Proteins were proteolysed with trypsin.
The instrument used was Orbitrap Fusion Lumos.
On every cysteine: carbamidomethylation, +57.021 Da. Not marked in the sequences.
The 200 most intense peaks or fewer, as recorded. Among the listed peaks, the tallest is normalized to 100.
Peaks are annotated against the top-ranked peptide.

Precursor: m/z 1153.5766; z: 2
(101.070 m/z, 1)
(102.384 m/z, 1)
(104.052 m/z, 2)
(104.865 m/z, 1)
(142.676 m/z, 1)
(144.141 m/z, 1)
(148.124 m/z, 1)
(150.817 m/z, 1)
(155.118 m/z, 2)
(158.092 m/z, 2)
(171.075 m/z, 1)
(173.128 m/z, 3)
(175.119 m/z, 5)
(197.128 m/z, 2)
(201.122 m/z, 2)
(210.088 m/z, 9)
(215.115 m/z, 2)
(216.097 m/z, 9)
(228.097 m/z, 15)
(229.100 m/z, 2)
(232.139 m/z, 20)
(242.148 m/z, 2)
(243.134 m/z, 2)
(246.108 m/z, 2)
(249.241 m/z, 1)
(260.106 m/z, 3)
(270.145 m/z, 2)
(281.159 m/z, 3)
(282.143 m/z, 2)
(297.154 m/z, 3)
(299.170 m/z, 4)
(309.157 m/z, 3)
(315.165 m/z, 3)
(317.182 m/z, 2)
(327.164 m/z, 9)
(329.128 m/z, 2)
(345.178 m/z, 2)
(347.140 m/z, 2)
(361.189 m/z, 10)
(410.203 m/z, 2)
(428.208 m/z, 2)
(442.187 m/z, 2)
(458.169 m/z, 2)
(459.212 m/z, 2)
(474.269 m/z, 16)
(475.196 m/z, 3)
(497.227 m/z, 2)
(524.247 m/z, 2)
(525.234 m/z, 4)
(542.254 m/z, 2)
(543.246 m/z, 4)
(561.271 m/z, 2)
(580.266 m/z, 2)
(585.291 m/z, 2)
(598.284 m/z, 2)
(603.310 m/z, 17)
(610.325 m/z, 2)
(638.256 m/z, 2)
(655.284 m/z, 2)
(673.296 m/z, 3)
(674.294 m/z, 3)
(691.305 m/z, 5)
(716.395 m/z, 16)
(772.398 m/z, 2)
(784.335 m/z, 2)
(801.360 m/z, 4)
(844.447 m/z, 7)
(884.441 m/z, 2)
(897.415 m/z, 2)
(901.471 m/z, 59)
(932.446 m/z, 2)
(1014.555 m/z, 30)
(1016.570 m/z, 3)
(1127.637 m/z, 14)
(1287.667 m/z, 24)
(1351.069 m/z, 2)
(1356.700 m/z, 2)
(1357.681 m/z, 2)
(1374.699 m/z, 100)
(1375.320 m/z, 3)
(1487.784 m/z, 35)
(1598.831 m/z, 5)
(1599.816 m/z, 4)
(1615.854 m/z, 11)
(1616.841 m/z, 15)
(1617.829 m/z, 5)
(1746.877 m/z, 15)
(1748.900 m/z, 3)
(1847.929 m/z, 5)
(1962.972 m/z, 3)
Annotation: 175.119 [y1 +R]; 232.139 [y2 +G]; 474.269 [y4 +LE]; 603.310 [y5 +E]; 716.395 [y6 +I]; 844.447 [y7 +Q]; 901.471 [y8 +G]; 1014.555 [y9 +L]; 1127.637 [y10 +L]; 1287.667 [y11 +C]; 1374.699 [y12 +S]; 1487.784 [y13 +I]; 1615.854 [y14 +Q]; 1746.877 [y15 +M]; 1847.929 [y16 +T]; 246.108 [b3 +GST]; 345.178 [b4 +V]; 459.212 [b5 +N]; 691.305 [b7 +TM]; 932.446 [b9 +QI]; 158.092 [y1-NH3]; 215.115 [y2-NH3]; 585.291 [y5-H2O]; 884.441 [y8-NH3]; 1356.700 [y12-H2O]; 1357.681 [y12-NH3]; 1598.831 [y14-NH3]; 228.097 [b3-H2O]; 327.164 [b4-H2O]; 442.187 [b5-NH3]; 542.254 [b6-H2O]; 543.246 [b6-NH3]; 673.296 [b7-H2O]; 801.360 [b8-H2O]; 317.182 [a4]; 173.128 [int TV-CO]; 201.122 [int TV]; 216.097 [int NT]; 242.148 [int QI]; 243.134 [int IE]; 260.106 [int MQ]; 297.154 [int TVN-H2O]; 299.170 [int LGQ]; 315.165 [int TVN]; 329.128 [int NTM-H2O]; 347.140 [int NTM]; 475.196 [int NTMQ]; 101.070 [imm. Q]; 104.052 [imm. M]; 229.100 [b3-H2O iso1]
ID: GSTVNTMQISCLLGQIELEGR
Probability correct: 0.99
Lower-ranked matches: none
Modifications: only the fixed ones
Calculated mass: 2305.1406 Da
Precursor mass error: -0.9 ppm
Precursor neutral mass: 2305.139 Da